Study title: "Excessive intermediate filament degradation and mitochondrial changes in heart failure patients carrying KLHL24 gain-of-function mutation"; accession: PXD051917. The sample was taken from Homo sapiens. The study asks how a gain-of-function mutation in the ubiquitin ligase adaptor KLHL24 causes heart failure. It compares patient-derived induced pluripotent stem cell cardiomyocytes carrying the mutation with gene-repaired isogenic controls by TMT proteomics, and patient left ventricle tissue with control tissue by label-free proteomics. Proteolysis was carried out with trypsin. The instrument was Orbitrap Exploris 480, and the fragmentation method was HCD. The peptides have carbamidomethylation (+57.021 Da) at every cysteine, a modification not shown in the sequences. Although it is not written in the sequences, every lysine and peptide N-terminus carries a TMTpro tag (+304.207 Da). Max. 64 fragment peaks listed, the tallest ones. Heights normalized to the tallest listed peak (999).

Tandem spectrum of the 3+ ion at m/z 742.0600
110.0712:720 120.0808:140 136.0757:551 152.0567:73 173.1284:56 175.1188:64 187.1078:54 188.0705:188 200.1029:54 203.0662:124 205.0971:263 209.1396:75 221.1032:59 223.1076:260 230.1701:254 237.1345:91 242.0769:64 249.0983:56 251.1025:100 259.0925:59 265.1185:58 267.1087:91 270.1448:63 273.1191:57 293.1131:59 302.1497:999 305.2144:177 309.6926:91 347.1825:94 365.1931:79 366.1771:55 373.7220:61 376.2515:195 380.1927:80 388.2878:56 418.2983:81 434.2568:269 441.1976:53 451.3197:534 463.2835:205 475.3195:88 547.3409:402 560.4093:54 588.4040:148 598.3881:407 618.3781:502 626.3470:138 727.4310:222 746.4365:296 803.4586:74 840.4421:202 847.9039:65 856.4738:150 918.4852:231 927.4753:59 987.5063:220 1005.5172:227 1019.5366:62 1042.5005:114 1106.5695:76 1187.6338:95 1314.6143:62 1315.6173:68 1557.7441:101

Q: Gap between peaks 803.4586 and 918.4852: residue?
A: The gap equals 115.0266 and corresponds to aspartate (D), which has a residue mass of 115.0269.

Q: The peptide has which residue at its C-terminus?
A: Lysine, symbol K.

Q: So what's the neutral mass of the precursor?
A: With 1.00728 as the proton mass, (m/z − 1.00728) × 3 = 2223.158 Da.

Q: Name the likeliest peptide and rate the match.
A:
1. EIAQGDSISYEEFK, probability 99%

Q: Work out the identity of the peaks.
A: 120.0808 [immonium F], 136.0757 [immonium Y], 200.1029 [internal-AQ], 203.0662 [internal-DS], 223.1076 [internal-SY-CO], 251.1025 [internal-SY], 259.0925 [internal-EE], 265.1185 [internal-YE-CO], 293.1131 [internal-YE], 305.2144 [tag ion], 434.2568 [b1], 451.3197 [y1], 547.3409 [b2], 598.3881 [y2], 618.3781 [b3], 727.4310 [y3], 746.4365 [b4], 803.4586 [b5], 856.4738 [y4], 918.4852 [b6], 987.5063 [b7-H2O], 1005.5172 [b7], 1019.5366 [y5], 1106.5695 [y6]

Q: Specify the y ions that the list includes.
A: y1, y2, y3, y4, y5 and y6.

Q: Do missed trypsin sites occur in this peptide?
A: No, none.

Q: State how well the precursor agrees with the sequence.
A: Referenced to the computed m/z of 742.0592, the error is +1.1 ppm.